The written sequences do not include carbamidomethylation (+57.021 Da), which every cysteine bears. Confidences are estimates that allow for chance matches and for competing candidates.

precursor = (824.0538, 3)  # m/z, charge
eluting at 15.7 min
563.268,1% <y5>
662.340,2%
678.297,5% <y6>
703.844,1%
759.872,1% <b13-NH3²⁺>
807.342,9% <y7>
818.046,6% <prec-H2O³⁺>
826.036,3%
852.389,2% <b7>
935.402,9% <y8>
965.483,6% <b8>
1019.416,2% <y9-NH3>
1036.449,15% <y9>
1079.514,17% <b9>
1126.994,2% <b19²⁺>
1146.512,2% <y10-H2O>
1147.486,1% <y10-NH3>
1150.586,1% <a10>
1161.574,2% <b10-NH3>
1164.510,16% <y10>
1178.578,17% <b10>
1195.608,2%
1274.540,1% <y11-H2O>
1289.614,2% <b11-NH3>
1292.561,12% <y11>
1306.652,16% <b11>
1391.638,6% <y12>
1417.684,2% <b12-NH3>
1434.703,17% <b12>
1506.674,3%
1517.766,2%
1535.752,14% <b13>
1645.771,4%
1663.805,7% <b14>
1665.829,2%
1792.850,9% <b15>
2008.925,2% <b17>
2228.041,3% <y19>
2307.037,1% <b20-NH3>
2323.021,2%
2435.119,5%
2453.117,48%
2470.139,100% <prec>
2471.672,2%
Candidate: NQLEHTELNVQQTQEDTDEAK
Assignment confidence: very strong
Next best: none close
Formula: C100H160N30O43 | Error: +5.7 ppm | Explained intensity: 80% | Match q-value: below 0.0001 | Residues whose order the peaks leave open: N1-Q2, L3-E7, D18-E19, A20-K21

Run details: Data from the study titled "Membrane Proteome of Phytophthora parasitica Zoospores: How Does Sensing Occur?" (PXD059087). The specimen is from Phytophthora nicotianae. Sample details: material: zoospore flagella membrane fraction; time: zoospore stage; medium: V8 liquid medium, then 2% water agar for 7 days, zoospores released in water; extract: membrane-enriched (Mem-PER), SDS-PAGE gel band in-gel tryptic digest. The digesting enzyme was trypsin. The data come from timsTOF Pro.